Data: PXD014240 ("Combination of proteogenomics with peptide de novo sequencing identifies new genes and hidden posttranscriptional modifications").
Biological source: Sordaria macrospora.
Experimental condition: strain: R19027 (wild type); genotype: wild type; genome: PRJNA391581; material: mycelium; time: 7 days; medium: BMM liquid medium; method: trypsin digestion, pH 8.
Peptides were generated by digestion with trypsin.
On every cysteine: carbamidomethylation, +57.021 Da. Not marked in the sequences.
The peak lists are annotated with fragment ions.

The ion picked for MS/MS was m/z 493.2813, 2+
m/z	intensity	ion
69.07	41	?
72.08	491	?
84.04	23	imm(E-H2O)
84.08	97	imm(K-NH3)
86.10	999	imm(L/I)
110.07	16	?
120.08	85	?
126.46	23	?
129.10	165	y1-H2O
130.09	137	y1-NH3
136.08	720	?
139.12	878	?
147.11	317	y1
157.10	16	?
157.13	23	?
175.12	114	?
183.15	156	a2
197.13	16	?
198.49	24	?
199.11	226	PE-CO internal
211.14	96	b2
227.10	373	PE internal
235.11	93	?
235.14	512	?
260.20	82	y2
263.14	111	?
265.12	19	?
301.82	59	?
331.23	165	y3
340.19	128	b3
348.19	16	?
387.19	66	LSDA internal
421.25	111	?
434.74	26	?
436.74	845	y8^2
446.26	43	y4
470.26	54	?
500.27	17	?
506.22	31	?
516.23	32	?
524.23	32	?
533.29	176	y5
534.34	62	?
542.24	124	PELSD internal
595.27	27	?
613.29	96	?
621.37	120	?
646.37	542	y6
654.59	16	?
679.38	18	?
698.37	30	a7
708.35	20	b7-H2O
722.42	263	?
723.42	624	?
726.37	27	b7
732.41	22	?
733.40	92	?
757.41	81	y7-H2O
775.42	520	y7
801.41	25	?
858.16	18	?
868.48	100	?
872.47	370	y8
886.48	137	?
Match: IPELSDALK (0.99)
PTMs: none | Chemical formula: C44H76N10O15 | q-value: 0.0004 | Source protein: Ubiquitin carboxyl-terminal hydrolase (SMACR_06800, A0A8S8ZPZ3) | Residues: 130-138 | Observed mass: 984.548 Da | Termini: one end was not made by the enzyme